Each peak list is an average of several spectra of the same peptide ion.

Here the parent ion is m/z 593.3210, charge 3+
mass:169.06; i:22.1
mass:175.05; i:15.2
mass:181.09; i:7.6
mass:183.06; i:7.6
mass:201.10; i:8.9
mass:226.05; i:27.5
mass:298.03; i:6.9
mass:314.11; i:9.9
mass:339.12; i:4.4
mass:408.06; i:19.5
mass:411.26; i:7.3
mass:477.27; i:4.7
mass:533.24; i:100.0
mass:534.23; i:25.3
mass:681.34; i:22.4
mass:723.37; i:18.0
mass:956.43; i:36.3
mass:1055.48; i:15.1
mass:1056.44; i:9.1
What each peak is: 175.05 [y1+ +R]; 533.24 [y5+]; 956.43 [y8+ +EFF]; 1055.48 [y9+ +V]; 314.11 [b3+ +AIE]; 411.26 [b4+ +P]; 723.37 [b7+ +QAL]; 534.23 [y5+ isotope]; 1056.44 [y9+ isotope]
Best match: AIEPQALVEFFGTLSR
Probability: 0.90
Could also be: none close
Modified residues: none; Calculated mass: 1776.9410 Da; Bond coverage: 6 of 15; Order not shown by the fragments: A1-E3, Q5-L7, E9-F11, G12-S15

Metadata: Sample from Zea mays. Ions fragmented via HCD. The fragment scans are low resolution (about ±0.5 m/z).